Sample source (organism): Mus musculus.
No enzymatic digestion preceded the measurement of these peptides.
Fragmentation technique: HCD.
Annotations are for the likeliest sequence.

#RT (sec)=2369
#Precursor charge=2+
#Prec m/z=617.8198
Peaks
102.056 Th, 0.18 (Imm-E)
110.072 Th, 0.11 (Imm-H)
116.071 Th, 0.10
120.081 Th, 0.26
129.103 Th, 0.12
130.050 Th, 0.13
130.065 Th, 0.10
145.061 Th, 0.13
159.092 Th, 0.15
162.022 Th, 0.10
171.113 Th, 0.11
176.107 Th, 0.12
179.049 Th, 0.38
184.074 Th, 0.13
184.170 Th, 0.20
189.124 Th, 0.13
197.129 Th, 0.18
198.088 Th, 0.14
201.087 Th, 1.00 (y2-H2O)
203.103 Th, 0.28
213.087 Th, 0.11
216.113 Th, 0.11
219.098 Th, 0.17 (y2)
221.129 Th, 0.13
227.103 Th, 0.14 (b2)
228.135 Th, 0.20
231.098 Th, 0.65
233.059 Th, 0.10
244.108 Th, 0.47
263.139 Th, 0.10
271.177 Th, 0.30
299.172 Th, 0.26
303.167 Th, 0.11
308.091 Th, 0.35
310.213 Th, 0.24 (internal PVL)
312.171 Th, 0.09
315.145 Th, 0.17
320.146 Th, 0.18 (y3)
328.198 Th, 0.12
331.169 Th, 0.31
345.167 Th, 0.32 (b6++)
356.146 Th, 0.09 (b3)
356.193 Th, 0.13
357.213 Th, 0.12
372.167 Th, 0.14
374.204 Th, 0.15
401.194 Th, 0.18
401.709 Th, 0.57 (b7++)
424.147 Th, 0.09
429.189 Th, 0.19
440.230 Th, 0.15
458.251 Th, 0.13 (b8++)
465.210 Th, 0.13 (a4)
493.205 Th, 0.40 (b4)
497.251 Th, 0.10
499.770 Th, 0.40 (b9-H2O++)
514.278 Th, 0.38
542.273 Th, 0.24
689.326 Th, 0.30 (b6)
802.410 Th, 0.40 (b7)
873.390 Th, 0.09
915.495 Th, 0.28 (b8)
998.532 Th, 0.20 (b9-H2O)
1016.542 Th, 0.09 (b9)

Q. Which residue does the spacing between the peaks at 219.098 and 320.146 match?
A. Observed 101.048, residue mass 101.048, matched to threonine (T).

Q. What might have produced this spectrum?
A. PEEHPVLLTEA
How sure: near certain, 99%

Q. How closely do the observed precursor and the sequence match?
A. Theoretical m/z = 617.8193, thus error = +0.8 ppm.

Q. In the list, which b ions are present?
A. b2, b3, b4, b6, b7, b8 and b9.

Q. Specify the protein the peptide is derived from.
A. Actin, cytoplasmic 2 (Actg1, P63260), residues 98 to 108 (shared; other genes: 1).